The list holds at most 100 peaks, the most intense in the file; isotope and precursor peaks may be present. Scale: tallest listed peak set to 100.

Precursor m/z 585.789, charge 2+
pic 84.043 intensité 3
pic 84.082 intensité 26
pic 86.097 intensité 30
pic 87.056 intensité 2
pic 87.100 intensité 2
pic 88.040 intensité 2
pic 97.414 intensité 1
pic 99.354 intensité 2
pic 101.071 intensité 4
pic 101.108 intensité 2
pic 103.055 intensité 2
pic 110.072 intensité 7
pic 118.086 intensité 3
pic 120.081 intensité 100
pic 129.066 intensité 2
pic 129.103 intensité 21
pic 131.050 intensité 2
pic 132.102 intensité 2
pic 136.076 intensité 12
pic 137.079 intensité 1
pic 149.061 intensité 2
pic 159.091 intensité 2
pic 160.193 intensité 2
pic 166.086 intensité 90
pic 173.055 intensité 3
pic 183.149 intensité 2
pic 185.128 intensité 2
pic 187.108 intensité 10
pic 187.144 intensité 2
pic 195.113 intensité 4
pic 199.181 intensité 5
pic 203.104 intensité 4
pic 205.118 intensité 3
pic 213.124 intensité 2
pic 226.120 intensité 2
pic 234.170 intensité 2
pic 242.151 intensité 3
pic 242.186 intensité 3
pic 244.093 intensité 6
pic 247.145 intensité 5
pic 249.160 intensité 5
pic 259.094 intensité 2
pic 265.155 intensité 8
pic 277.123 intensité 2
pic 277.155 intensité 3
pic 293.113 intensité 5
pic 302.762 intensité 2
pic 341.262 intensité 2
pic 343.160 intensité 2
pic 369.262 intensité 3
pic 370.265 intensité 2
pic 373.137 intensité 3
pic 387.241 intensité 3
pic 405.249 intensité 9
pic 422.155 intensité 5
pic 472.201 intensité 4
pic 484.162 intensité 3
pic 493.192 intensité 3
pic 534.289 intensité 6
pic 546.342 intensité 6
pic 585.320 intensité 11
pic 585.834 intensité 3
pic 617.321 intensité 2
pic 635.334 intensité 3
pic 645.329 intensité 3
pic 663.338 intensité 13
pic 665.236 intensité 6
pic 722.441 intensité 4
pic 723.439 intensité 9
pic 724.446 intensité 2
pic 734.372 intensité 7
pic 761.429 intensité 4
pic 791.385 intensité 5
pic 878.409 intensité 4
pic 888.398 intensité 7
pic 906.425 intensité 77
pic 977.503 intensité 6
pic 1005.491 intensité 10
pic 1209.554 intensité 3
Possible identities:
1) KLYEEAGDVF (confidence 99%)
Mods: none; Monoisotopic mass: 1169.5605 Da; Taxon: Homo sapiens; Order not fixed by the main ion series: K1-L2, G7-D8
Peak labels:
166.086  y1
265.155  y2
242.186  b2
405.249  b3
534.289  b4
663.338  b5
734.372  b6
906.425  b8
1005.491  b9
247.145  y2-H2O
387.241  b3-H2O
645.329  b5-H2O
101.108  a1
101.071  int. AG-CO
129.066  int. AG
173.055  int. GD
244.093  int. AGD
249.160  int. LY-CO
259.094  int. EE
277.155  int. LY
293.113  int. YE
343.160  int. AGDV
373.137  int. EAGD
422.155  int. YEE
493.192  int. YEEA
84.043  imm. E-H2O
84.082  imm. K-NH3
86.097  imm. L/I
88.040  imm. D
120.081  imm. F
136.076  imm. Y
87.100  imm. L/I iso1
137.079  imm. Y iso1

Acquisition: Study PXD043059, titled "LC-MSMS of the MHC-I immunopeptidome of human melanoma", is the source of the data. Origin (species): Homo sapiens. Sample conditions: extract: MHC class I immunoprecipitated peptides. Keep in mind that nobody digested this sample with a protease before measuring it. Instrument: orbitrap.